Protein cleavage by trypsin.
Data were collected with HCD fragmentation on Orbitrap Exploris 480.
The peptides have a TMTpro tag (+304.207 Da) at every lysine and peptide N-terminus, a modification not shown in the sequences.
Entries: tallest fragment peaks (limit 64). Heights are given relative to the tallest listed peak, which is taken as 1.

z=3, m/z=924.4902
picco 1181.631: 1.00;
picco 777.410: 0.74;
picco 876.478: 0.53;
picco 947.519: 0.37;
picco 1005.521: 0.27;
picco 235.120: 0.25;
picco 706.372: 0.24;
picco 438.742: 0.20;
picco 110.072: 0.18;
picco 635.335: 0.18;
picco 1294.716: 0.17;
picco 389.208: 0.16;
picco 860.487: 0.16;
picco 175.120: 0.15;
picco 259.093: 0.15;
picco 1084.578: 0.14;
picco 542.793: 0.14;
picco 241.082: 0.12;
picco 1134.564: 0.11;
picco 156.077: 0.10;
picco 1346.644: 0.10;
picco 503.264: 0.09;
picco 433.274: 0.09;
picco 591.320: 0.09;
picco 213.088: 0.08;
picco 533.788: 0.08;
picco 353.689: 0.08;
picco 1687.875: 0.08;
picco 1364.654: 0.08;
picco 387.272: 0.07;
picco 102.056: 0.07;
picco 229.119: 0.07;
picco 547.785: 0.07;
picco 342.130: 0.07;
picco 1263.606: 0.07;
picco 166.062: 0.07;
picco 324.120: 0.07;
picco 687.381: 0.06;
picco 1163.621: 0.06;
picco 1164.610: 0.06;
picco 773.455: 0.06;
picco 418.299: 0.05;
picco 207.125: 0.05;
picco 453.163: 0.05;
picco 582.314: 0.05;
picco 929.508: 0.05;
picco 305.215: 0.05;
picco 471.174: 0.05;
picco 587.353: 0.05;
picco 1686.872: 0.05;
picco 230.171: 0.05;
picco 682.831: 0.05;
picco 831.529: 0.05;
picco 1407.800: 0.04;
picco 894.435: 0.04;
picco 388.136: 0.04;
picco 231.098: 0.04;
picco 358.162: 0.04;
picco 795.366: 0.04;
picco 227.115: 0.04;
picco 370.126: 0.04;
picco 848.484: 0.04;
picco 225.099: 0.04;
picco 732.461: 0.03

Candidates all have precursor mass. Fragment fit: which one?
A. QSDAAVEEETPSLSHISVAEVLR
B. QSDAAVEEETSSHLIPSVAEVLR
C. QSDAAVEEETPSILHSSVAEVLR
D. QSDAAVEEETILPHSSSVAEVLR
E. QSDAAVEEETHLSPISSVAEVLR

Result: D, QSDAAVEEETILPHSSSVAEVLR. Ion matches (b and y): 14 for A, 14 for B, 15 for C, 22 for D and 15 for E.

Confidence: very strong, 99%
Explained peaks:
102.056  immonium E
110.072  immonium H
175.120  y(1)
207.125  internal PH-CO
213.088  internal ET-H2O
225.099  internal HS
229.119  internal VE
231.098  internal ET
235.120  internal PH
241.082  internal EE-H2O
259.093  internal EE
305.215  cleaved tag
358.162  internal VEE
370.126  internal EEE-H2O
387.272  y(3)
388.136  internal EEE
433.274  b(1)
533.788  y(10)-H2O++
542.793  y(10)++
582.314  y(11)-H2O++
587.353  y(5)
591.320  y(11)++
635.335  b(3)
706.372  b(4)
773.455  y(7)
777.410  b(5)
848.484  a(6)
860.487  y(8)
876.478  b(6)
929.508  y(9)-H2O
947.519  y(9)
1005.521  b(7)
1084.578  y(10)
1134.564  b(8)
1163.621  y(11)-H2O
1164.610  y(11)-NH3
1181.631  y(11)
1263.606  b(9)
1294.716  y(12)
1346.644  b(10)-H2O
1364.654  b(10)
1407.800  y(13)
1687.875  b(13)